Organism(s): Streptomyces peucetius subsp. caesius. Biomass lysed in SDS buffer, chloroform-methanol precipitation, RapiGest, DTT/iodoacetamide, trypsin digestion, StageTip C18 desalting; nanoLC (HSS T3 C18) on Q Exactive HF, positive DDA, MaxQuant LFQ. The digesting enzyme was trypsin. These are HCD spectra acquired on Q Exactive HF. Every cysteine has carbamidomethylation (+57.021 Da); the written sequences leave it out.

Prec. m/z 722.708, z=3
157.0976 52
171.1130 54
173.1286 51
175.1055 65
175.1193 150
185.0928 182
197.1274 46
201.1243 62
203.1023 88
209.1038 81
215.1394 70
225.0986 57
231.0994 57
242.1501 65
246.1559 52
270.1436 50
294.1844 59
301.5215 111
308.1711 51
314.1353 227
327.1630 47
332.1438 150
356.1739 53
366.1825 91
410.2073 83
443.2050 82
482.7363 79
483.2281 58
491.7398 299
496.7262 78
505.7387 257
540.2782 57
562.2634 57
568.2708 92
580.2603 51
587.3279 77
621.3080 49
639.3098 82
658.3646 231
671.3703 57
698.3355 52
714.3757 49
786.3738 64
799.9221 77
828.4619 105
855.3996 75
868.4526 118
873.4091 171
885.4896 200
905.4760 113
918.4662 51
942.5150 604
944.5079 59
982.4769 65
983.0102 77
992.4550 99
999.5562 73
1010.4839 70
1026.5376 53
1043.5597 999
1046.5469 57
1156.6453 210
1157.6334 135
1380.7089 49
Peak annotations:
* 175.1193 = y1
* 246.1559 = y2
* 587.3279 = y5
* 658.3646 = y6
* 828.4619 = y8
* 885.4896 = y9
* 942.5150 = y10
* 1043.5597 = y11
* 1156.6453 = y12
* 799.9221 = y16(2+)
* 868.4526 = y17(2+)
* 203.1023 = b2
* 332.1438 = b3
* 568.2708 = b5
* 639.3098 = b6
* 786.3738 = b7
* 873.4091 = b8
* 505.7387 = b9(2+)
* 698.3355 = b14(2+)
* 1026.5376 = y11-NH3
* 185.0928 = b2-H2O
* 314.1353 = b3-H2O
* 621.3080 = b6-H2O
* 855.3996 = b8-H2O
* 992.4550 = b9-H2O
* 496.7262 = b9-H2O(2+)
* 175.1055 = a2
* 540.2782 = a5
* 171.1130 = GL internal
* 197.1274 = IT-H2O internal
* 209.1038 = HA internal
* 215.1394 = IT internal
* 225.0986 = SH internal
* 231.0994 = TE internal
* 242.1501 = GLA internal
* 308.1711 = VHA internal
* 356.1739 = HAF internal
* 443.2050 = HAFS internal
Best candidate: TTEVHAFSHITGGGLANNLAR (very high, 99%)
PTMs: none; Intensity explained: 72%; Backbone bonds with an ion: 17 of 20; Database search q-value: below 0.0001; Protein match: Phosphoribosylformylglycinamidine cyclo-ligase (purM, A0ABY6I8B9); Protein's organism: Streptomyces peucetius; Precursor neutral mass: 2165.102 Da; Stretches of unproven order: N17-L19